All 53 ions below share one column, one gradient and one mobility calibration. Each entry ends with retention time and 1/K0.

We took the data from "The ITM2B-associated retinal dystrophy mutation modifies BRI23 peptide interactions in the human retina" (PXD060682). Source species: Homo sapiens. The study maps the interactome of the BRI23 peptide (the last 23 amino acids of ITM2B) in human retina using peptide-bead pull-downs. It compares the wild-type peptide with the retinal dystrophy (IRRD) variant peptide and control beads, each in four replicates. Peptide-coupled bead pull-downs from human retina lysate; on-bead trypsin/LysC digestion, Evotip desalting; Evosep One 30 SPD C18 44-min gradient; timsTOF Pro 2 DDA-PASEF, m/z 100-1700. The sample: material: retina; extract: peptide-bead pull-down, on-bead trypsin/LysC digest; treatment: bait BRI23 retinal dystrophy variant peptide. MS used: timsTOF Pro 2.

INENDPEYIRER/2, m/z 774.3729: 12.8 min, 1/K0 1.064
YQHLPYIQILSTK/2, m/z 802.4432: 33.5 min, 1/K0 1.091
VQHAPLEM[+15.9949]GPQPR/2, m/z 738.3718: 15.0 min, 1/K0 1.012
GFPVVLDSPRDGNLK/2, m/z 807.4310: 28.0 min, 1/K0 1.120
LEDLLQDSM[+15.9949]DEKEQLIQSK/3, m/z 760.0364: 32.0 min, 1/K0 0.938
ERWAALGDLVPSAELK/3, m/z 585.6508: 35.4 min, 1/K0 0.891
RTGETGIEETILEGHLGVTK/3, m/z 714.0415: 31.3 min, 1/K0 0.977
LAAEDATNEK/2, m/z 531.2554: 6.8 min, 1/K0 0.839
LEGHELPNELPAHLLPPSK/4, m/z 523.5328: 29.8 min, 1/K0 0.886
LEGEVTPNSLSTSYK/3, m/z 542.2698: 16.4 min, 1/K0 0.827
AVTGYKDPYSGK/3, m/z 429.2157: 10.7 min, 1/K0 0.753
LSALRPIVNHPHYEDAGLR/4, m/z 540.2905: 19.2 min, 1/K0 0.887
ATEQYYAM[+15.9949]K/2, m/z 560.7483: 9.0 min, 1/K0 0.875
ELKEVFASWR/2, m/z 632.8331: 28.6 min, 1/K0 0.969
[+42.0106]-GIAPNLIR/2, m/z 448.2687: 29.6 min, 1/K0 0.818
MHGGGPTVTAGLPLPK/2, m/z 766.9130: 25.7 min, 1/K0 1.066
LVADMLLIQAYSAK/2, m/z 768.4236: 40.3 min, 1/K0 1.109
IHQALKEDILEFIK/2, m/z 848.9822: 34.6 min, 1/K0 1.141
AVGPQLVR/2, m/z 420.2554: 14.9 min, 1/K0 0.775
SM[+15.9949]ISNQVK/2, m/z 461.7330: 6.4 min, 1/K0 0.790
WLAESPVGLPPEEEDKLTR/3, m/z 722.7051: 31.5 min, 1/K0 0.912
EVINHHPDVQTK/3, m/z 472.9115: 6.9 min, 1/K0 0.800
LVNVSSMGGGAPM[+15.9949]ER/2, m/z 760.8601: 18.0 min, 1/K0 1.020
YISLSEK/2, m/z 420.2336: 13.9 min, 1/K0 0.778
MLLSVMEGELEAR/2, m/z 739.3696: 38.2 min, 1/K0 1.056
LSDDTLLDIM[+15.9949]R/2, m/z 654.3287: 38.1 min, 1/K0 0.960
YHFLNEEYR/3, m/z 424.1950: 19.5 min, 1/K0 0.750
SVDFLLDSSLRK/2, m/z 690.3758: 31.4 min, 1/K0 1.018
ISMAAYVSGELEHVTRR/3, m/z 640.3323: 35.3 min, 1/K0 0.930
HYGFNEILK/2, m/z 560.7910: 23.1 min, 1/K0 0.925
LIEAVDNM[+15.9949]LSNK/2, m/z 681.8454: 30.2 min, 1/K0 0.979
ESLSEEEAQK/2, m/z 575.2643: 8.0 min, 1/K0 0.879
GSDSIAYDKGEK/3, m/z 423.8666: 7.5 min, 1/K0 0.761
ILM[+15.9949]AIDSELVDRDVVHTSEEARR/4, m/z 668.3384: 31.4 min, 1/K0 0.904
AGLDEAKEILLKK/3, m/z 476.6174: 26.1 min, 1/K0 0.764
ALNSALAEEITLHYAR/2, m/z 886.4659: 34.8 min, 1/K0 1.194
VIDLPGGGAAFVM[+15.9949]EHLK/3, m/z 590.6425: 39.9 min, 1/K0 0.962
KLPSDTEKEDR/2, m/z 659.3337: 5.3 min, 1/K0 0.940
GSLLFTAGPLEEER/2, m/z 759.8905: 34.6 min, 1/K0 1.043
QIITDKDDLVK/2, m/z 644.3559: 15.5 min, 1/K0 0.982
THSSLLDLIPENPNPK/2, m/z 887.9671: 34.1 min, 1/K0 1.151
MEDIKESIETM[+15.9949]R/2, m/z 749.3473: 22.5 min, 1/K0 1.048
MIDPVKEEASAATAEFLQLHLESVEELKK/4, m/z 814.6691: 41.7 min, 1/K0 1.084
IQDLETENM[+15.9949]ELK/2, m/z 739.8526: 22.6 min, 1/K0 1.031
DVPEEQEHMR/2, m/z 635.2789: 8.4 min, 1/K0 0.928
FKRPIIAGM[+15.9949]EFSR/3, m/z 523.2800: 24.7 min, 1/K0 0.849
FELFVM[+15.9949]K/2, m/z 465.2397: 35.8 min, 1/K0 0.814
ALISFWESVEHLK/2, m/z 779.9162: 41.0 min, 1/K0 1.103
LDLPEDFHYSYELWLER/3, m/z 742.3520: 42.0 min, 1/K0 0.906
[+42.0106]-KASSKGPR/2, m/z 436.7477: 8.8 min, 1/K0 0.780
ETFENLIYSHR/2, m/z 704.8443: 29.6 min, 1/K0 1.004
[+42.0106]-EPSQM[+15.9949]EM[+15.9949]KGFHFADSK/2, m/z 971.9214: 19.8 min, 1/K0 1.128
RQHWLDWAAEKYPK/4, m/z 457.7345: 25.1 min, 1/K0 0.815